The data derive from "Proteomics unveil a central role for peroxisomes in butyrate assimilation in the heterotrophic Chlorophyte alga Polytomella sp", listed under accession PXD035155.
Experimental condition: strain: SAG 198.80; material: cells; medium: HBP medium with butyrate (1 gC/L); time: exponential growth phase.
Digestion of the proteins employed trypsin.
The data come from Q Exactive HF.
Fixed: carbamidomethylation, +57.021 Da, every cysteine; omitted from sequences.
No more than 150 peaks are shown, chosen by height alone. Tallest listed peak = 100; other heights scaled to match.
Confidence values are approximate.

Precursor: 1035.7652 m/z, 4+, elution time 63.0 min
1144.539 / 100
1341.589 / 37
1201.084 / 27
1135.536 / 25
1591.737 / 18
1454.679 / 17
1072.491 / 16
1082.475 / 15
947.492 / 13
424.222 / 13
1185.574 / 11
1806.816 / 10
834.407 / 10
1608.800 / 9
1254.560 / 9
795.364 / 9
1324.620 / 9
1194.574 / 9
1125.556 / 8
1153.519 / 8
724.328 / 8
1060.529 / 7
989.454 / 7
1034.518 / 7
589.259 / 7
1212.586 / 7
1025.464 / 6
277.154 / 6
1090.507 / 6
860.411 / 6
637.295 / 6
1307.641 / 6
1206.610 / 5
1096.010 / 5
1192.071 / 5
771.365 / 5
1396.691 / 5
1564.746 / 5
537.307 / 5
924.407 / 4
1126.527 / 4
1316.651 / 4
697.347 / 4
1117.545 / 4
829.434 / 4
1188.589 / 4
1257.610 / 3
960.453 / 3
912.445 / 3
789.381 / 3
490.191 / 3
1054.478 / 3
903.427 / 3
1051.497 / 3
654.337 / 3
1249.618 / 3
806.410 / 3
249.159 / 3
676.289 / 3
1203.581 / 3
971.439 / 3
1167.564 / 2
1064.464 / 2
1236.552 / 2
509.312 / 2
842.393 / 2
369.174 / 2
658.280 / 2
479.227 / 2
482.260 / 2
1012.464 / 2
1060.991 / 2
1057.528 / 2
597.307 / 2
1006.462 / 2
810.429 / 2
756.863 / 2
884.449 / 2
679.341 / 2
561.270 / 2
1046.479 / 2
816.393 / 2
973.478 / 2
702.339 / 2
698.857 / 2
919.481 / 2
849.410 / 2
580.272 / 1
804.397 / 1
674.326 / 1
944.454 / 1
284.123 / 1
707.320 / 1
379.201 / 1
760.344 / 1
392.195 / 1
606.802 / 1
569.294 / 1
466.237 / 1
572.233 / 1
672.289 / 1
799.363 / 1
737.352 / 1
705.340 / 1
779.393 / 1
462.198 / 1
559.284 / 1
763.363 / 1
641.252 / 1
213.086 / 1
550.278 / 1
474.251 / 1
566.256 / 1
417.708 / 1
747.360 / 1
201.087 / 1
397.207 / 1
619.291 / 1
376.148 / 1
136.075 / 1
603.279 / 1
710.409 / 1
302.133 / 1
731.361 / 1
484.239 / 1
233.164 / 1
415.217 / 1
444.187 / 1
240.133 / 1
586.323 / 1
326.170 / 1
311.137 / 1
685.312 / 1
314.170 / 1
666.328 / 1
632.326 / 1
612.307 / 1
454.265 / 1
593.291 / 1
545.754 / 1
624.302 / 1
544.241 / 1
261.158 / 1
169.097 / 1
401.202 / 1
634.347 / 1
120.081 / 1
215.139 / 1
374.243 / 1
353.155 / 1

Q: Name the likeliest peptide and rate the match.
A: {"LYFLPDYNVSLAETIIPAAELSQHISTAGTEASGTSNMK": "very high, 99%"}

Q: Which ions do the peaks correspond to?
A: 120.08 is immonium F, 136.08 is immonium Y, 169.10 is int PA, 201.09 is int AE, 213.09 is int PD, 215.14 is int TI, 233.16 is int FL-CO, 240.13 is int PAA, 249.16 is a_2, 261.16 is int FL, 277.15 is b_2, 284.12 is int AET-H2O, 302.13 is int AET, 311.14 is int YF, 314.17 is int LAE, 326.17 is int LPD, 353.16 is int SQH, 369.17 is int PAAE, 376.15 is int PDY, 392.20 is y_3, 401.20 is int SLAE, 415.22 is int LAET, 424.22 is b_3, 462.20 is y_4-NH3, 466.24 is int LSQH, 479.23 is y_4, 482.26 is int PAAEL, 490.19 is int PDYN, 509.31 is a_4, 537.31 is b_4, 569.29 is int PAAELS, 580.27 is y_5, 589.26 is int PDYNV, 619.29 is y_6-H2O, 637.30 is y_6, 676.29 is int PDYNVS, 724.33 is y_7, 763.36 is y_23^3+, 795.36 is y_8, 884.45 is a_7, 912.45 is b_7, 924.41 is y_9, 960.45 is y_19^2+, 1025.46 is y_10, 1051.50 is y_21-H2O^2+, 1064.46 is y_11-H2O, 1082.48 is y_11, 1096.01 is y_22^2+, 1125.56 is b_9, 1135.54 is y_23-H2O^2+, 1144.54 is y_23^2+, 1153.52 is y_12, 1192.07 is y_24-H2O^2+, 1194.57 is b_10-H2O, 1201.08 is y_24^2+, 1212.59 is b_10, 1236.55 is y_13-H2O, 1254.56 is y_13, 1341.59 is y_14, 1454.68 is y_15, 1591.74 is y_16, 1806.82 is y_18

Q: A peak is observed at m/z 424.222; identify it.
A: m/z 424.222, ion b_3, the first 3 residues (LYF), charge 1+.

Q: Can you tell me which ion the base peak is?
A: For m/z 1144.539, the assignment is y_23^2+: the last 23 residues (PAAELSQHISTAGTEASGTSNMK), charge 2+.